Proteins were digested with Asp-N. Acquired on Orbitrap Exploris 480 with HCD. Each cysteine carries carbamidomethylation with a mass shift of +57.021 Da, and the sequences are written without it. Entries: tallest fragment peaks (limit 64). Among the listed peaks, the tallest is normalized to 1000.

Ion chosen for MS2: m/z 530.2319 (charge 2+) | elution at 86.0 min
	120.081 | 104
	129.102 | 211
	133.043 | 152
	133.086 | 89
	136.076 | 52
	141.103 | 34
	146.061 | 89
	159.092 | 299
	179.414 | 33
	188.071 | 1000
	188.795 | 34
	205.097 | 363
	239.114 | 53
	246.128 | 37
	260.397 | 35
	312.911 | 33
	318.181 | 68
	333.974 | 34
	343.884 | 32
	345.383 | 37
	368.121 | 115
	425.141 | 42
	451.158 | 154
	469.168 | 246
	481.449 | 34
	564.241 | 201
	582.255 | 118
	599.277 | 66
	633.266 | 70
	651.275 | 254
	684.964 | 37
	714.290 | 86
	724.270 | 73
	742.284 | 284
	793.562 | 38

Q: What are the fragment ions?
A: imm(C(cam)) = 133.043, imm(W) = 159.092, y1 = 205.097, internal HT = 239.114, y2 = 318.181, b3 = 368.121, b4-H2O = 451.158, b4 = 469.168, b5-H2O = 564.241, b5 = 582.255, a6 = 714.290, b6-H2O = 724.270, b6 = 742.284

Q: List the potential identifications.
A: DDHTICLW
Estimated probability: 99%
Competing matches: none close